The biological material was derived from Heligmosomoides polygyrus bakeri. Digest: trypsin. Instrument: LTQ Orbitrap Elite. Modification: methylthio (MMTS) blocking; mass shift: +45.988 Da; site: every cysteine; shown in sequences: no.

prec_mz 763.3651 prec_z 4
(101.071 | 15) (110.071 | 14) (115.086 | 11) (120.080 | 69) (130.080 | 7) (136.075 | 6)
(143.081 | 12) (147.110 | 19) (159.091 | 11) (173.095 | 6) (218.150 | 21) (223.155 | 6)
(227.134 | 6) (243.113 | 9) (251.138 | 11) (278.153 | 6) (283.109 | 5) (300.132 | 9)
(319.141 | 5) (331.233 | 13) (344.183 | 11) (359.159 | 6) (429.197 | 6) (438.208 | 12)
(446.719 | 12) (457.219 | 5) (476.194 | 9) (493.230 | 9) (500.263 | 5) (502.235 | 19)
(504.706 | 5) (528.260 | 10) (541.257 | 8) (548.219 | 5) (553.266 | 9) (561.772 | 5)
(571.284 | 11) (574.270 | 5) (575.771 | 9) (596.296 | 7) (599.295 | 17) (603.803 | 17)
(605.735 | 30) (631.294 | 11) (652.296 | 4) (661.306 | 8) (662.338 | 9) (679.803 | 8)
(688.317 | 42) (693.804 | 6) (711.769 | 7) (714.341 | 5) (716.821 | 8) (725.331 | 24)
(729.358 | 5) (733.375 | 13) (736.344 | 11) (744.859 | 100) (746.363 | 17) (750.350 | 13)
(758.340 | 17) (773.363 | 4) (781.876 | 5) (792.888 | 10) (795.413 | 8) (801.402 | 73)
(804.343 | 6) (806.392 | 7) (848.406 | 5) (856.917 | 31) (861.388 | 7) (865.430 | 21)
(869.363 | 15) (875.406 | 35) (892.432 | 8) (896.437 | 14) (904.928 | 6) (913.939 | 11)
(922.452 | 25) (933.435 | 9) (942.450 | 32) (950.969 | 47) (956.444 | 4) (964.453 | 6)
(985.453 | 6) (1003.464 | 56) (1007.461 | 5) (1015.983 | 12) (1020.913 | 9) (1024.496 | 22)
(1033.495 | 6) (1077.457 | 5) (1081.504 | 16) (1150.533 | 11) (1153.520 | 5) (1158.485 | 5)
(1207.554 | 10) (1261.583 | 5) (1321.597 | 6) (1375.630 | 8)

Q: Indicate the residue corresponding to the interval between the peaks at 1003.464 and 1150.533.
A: The residue mass of phenylalanine (F) is 147.068, which matches the gap of 147.069.

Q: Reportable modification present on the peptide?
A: Nope.

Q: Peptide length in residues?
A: It contains 27 residues.

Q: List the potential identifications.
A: AATFHAFEQFGNQLLNNNHYASEDIAK
Probability: 0.99

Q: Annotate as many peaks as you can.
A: y2 = 218.150, y3 = 331.233, y6 = 662.338, y7 = 733.375, y8 = 896.437, y9 = 1033.495, y10 2+ = 574.270, y11 = 1261.583, y11 2+ = 631.294, y12 = 1375.630, y12 2+ = 688.317, y13 2+ = 744.859, y14 2+ = 801.402, y15 2+ = 865.430, y16 2+ = 922.452, y17 2+ = 950.969, y18 2+ = 1024.496, b2 = 143.081, b5 = 528.260, b6 = 599.295, b7 = 746.363, b8 = 875.406, b8 2+ = 438.208, b9 = 1003.464, b9 2+ = 502.235, b10 = 1150.533, b10 2+ = 575.771, b11 = 1207.554, b12 = 1321.597, b12 2+ = 661.306, b13 2+ = 725.331, b14 2+ = 781.876, b20 3+ = 773.363, y12-NH3 2+ = 679.803, y13-NH3 2+ = 736.344, y14-NH3 2+ = 792.888, y15-NH3 2+ = 856.917, y16-NH3 2+ = 913.939, y17-NH3 2+ = 942.450, y18-NH3 2+ = 1015.983, b8-H2O 2+ = 429.197, b9-H2O = 985.453, b9-H2O 2+ = 493.230, b12-H2O 2+ = 652.296, b13-NH3 2+ = 716.821, a2 = 115.086, a5 = 500.263, int GNQ = 300.132, int FGN = 319.141, int ATFH = 457.219, immonium Q = 101.071, immonium H = 110.071, immonium F = 120.080, immonium Y = 136.075

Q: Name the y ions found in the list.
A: y2, y3, y6, y7, y8, y9, y10, y11, y12, y13, y14, y15, y16, y17 and y18.

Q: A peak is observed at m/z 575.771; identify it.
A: What appears at m/z 575.771 is b10 2+, namely the first 10 residues (AATFHAFEQF), charge 2+.

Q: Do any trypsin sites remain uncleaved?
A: Missed cleavages: none.

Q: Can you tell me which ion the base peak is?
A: Identity of m/z 744.859: y13 2+ - the last 13 residues (LNNNHYASEDIAK), charge 2+.